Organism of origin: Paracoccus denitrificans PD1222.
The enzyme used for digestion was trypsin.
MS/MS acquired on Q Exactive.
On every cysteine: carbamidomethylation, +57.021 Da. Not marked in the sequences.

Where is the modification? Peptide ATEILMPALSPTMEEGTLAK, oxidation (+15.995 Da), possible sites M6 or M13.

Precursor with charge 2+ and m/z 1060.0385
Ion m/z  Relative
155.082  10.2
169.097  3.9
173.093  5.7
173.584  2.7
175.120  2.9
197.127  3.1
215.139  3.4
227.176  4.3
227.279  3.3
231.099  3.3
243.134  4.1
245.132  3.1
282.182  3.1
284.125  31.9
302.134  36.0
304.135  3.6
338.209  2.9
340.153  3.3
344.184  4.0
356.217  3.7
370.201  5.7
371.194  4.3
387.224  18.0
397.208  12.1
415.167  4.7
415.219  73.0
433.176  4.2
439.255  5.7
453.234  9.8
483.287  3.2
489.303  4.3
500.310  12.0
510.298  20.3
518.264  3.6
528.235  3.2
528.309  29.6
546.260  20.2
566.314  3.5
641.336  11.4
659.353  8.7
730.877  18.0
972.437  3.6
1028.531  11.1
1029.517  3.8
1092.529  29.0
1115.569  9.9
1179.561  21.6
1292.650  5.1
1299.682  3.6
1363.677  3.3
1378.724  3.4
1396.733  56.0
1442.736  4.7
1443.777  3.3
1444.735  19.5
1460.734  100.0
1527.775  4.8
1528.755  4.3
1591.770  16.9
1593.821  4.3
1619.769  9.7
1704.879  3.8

The modification is assigned to M13: ATEILMPALSPTM[Oxidation]EEGTLAK. The ion evidence from y10 at 1092.529, y11 at 1179.561 and y14 at 1460.734 matches a modified M13 and not a modification on M6.

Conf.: 99%
Peak identities: 489.303: y5, 1092.529: y10, 1179.561: y11, 1292.650: y12, 1363.677: y13, 1460.734: y14, 730.877: y14++, 1591.770: y15, 1704.879: y16, 173.093: b2, 302.134: b3, 415.219: b4, 528.309: b5, 659.353: b6, 1028.531: y10-CH4SO, 1299.682: y13-CH4SO, 1396.733: y14-CH4SO, 1442.736: y14-H2O, 1527.775: y15-CH4SO, 155.082: b2-H2O, 284.125: b3-H2O, 397.208: b4-H2O, 510.298: b5-H2O, 641.336: b6-H2O, 387.224: a4, 500.310: a5, 169.097: PA internal, 197.127: TL-H2O internal, 215.139: TL internal, 227.176: IL internal, 231.099: TE internal, 243.134: EI internal, 245.132: LM internal, 282.182: PAL internal, 338.209: EIL-H2O internal, 344.184: TEI internal, 356.217: EIL internal, 433.176: SPTM[Oxidation] internal